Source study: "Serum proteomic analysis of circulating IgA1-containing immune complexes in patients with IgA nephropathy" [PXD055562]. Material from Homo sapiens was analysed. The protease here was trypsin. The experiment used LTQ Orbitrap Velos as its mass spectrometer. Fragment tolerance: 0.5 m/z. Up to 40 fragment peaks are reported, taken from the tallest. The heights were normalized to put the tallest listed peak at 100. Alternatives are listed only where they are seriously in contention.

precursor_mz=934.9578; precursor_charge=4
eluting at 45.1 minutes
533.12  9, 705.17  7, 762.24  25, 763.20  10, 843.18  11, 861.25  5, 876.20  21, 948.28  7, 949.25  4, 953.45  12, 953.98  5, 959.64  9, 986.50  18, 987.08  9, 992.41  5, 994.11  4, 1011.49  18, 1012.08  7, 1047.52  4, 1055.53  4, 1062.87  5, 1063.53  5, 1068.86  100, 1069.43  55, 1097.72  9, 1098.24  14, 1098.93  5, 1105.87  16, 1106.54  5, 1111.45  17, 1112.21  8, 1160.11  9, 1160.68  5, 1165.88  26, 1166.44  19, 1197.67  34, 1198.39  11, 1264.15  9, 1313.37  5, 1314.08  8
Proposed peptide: AAVYQPQPHPQPPPYGHCVTDSGVVYSVGMQWLK, 90%
Calculated mass: 3735.7966 Da
Mass error: +1.5 ppm
Matched intensity: 58%
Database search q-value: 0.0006
Protein: Fibronectin (FN1, P02751)
Species: Homo sapiens
Peak identities: [(1068.86, "y(29)(3+)"), (1197.67, "b(33)(3+)"), (1165.88, "y(31)(3+)"), (762.24, "y(6)"), (876.20, "b(25)(3+)"), (1011.49, "b(29)(3+)"), (1111.45, "y(9)"), (843.18, "b(24)(3+) or y(7)-H2O"), (763.20, "y(6) 13C"), (533.12, "b(5)"), (1264.15, "b(24)(2+)"), (959.64, "b(27)(3+)"), (1314.08, "b(25)(2+)"), (705.17, "y(5)"), (948.28, "y(8)"), (861.25, "y(7)"), (992.41, "b(9)"), (949.25, "y(8) 13C")]